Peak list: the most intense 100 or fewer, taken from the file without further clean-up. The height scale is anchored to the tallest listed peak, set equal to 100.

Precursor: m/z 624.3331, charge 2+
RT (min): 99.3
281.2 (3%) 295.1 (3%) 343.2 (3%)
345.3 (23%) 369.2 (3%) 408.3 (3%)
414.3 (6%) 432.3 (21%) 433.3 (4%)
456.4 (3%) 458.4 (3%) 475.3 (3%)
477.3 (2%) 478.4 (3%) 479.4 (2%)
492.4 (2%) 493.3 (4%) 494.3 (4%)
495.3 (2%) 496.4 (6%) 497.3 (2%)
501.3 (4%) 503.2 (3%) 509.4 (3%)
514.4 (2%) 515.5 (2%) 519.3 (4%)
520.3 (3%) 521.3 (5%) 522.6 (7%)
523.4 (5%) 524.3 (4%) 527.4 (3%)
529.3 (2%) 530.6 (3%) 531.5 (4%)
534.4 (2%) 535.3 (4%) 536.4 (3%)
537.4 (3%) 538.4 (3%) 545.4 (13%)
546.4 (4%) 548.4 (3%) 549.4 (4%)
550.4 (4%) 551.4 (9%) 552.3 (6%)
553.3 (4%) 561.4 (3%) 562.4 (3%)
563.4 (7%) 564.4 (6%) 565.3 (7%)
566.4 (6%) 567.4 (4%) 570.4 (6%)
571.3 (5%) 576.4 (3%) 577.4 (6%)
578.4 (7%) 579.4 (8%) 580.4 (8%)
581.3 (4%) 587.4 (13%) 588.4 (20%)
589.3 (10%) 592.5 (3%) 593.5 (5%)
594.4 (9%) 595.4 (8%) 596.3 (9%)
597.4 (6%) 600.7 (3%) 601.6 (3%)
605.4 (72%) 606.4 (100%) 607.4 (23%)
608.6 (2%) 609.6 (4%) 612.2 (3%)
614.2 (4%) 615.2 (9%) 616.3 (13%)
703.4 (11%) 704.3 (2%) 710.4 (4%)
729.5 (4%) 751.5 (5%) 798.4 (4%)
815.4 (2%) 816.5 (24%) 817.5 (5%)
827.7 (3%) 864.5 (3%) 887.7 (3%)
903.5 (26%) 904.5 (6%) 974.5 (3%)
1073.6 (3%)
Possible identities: {"(+27.99)-SGTSASLAISGLR": "40%", "SGT(+27.99)SASLAISGLR": "20%", "S(+27.99)GTSASLAISGLR": "15%", "SGTS(+27.99)ASLAISGLR": "10%", "another sequence or form": "15%"}
Protein match: Immunoglobulin lambda variable 1-47 (IGLV1-47, P01700)
Residues: 87-99
Protein's organism: Homo sapiens
Ion assignments, taking the likeliest candidate:
345.3	y3
432.3	y4
545.4	y5
729.5	y7
974.5	y10
519.3	b6
703.4	b8
903.5	b10
1073.6	b12
527.4	y5-H2O
343.2	b4-H2O
501.3	b6-H2O
816.5	b9 or y8
615.2	p-H2O++
433.3	y4 13C
546.4	y5 13C
704.3	b8 13C
904.5	b10 13C

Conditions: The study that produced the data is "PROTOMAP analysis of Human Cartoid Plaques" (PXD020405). Organism(s): Homo sapiens. Sample conditions: material: carotid atherosclerotic plaque tissue; clinical group: carotid atherosclerosis; method: SDS-PAGE in-gel tryptic digest, label-free LC-MS/MS; fraction: gel band 18. Cleavage enzyme: trypsin. Fragmented by CID. Fragments were measured at unit resolution, so match them within 0.5 m/z.